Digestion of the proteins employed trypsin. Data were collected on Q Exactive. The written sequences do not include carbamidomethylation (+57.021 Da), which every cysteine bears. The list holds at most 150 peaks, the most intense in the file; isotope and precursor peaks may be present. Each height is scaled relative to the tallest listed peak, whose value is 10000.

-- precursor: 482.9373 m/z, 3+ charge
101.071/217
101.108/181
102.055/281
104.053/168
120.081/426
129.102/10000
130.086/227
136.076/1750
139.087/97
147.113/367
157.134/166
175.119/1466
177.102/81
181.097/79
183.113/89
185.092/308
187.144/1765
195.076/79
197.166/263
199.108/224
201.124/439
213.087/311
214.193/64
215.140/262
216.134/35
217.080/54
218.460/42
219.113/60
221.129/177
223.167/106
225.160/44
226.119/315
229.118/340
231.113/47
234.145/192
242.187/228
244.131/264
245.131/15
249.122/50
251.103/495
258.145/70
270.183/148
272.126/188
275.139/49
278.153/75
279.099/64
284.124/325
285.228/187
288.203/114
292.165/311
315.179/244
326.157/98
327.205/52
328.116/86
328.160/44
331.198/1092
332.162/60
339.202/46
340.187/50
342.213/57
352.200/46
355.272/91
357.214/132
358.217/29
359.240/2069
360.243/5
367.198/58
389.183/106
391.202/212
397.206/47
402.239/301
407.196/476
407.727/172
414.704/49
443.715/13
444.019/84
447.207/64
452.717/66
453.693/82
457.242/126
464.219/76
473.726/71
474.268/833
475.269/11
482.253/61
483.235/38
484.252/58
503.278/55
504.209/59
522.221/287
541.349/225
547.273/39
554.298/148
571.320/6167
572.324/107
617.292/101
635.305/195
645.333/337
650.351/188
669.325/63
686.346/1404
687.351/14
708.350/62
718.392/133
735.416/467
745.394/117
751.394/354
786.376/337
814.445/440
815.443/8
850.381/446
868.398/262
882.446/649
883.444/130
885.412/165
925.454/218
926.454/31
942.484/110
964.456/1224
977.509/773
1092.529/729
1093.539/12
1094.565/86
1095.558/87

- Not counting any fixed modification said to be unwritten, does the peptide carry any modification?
  None to report.

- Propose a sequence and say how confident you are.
  IKIDYKDPDALR, almost certain

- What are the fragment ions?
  {"175.119": "y(1)", "288.203": "y(2)", "359.240": "y(3)", "474.268": "y(4)", "571.320": "y(5)", "686.346": "y(6)", "814.445": "y(7)", "407.727": "y(7)^2", "977.509": "y(8)", "1092.529": "y(9)", "242.187": "b(2)", "355.272": "b(3)", "342.213": "y(3)-NH3", "457.242": "y(4)-NH3", "554.298": "y(5)-NH3", "669.325": "y(6)-NH3", "225.160": "b(2)-NH3", "214.193": "a(2)", "284.124": "internal-PDA", "328.116": "internal-DPD", "357.214": "internal-KID", "397.206": "internal-PDAL", "407.196": "internal-DYK", "522.221": "internal-DYKD", "101.108": "K immonium", "136.076": "Y immonium", "358.217": "internal-KID M+1", "360.243": "y(3) M+1", "475.269": "y(4) M+1", "572.324": "y(5) M+1", "687.351": "y(6) M+1", "815.443": "y(7) M+1", "1093.539": "y(9) M+1"}